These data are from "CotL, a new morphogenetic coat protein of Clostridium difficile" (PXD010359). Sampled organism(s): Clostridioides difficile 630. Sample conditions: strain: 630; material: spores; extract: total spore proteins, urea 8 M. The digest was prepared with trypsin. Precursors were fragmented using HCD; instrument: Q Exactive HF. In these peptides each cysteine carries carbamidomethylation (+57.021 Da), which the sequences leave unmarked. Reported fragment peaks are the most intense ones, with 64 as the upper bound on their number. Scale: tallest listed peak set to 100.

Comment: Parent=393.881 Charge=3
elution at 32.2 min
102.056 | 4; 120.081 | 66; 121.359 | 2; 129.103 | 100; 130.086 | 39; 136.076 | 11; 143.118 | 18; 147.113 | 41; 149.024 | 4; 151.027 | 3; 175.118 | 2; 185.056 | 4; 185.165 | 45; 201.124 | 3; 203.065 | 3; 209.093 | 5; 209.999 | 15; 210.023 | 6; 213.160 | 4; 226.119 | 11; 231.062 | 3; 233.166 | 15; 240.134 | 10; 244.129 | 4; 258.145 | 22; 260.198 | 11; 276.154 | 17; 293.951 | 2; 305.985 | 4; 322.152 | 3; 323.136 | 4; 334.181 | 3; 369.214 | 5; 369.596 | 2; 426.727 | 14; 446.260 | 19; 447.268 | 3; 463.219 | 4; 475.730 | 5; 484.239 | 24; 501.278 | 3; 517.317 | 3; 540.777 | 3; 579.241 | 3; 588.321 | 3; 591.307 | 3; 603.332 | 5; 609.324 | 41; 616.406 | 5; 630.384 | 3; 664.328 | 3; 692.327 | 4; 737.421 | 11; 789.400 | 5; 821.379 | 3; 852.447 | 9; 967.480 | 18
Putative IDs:
#1 VIDDVEKYAK (confidence 0.99)
Modified residues: none
Calculated monoisotopic mass: 1178.6183 Da
Share of listed intensity explained: 48%
From protein: Glycoside hydrolase, family 4 (CD630_25090, Q182J3)
Location: 127-136
Taxon: Clostridioides difficile
Precursor neutral mass: 1178.621 Da
Order not shown by the fragments: V1-I2, V5-A9
Fragment annotation: y_1 +K 147.113, y_6 737.421, y_6(2+) 369.214, y_7 +D 852.447, y_7(2+) 426.727, y_8 +D 967.480, y_8(2+) 484.239, b_2 +VI 213.160, y_1-H2O 129.103, y_1-NH3 130.086, y_2-NH3 201.124, y_8-NH3(2+) 475.730, a_2 185.165, immonium E 102.056, immonium Y 136.076